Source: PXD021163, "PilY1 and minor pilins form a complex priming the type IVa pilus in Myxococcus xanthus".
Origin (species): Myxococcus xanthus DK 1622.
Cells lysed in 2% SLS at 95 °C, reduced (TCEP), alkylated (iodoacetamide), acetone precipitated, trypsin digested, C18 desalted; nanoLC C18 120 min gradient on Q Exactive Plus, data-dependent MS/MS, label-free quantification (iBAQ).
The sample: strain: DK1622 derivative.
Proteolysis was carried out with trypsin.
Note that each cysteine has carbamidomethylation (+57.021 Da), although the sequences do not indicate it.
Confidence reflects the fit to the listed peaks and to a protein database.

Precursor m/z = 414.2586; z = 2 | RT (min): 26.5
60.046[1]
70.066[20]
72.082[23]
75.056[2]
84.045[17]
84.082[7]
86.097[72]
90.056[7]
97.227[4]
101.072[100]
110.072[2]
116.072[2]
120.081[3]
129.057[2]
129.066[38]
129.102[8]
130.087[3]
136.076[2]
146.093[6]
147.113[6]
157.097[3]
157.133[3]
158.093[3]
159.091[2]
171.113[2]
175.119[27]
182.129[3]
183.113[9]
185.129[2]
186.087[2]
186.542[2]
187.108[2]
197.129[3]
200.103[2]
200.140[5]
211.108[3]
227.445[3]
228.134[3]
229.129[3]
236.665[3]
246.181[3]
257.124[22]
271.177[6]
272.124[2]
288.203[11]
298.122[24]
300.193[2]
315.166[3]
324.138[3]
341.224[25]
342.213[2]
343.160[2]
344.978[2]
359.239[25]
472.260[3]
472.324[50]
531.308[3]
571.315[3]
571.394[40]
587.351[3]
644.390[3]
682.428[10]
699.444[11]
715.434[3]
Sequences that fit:
1) GAQVLALR [99%]
Mods: none; Molecular formula: C36H66N12O10; Calculated mass: 826.5025 Da; Bond coverage: 6 of 7; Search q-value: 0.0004; From protein: Lipoprotein (MXAN_1162, Q1DD51); Location: 736-743; Precursor neutral mass: 826.503 Da; Residues the ladder does not order: G1-A2
Peak labels: {"imm(V)": 72.082, "imm(Q-NH3)": 84.045, "imm(L/I)": 86.097, "a2": 101.072, "b2": 129.066, "internal LA-CO": 157.133, "y1-NH3": 158.093, "y1": 175.119, "internal LA": 185.129, "internal AQ": 200.103, "internal QV-CO": 200.140, "internal QV": 228.134, "a3": 229.129, "y4 2+": 236.665, "b3": 257.124, "y2-NH3": 271.177, "y2": 288.203, "y3-NH3": 342.213, "y3": 359.239, "y4": 472.324, "y5": 571.394, "y6-NH3": 682.428, "y6": 699.444}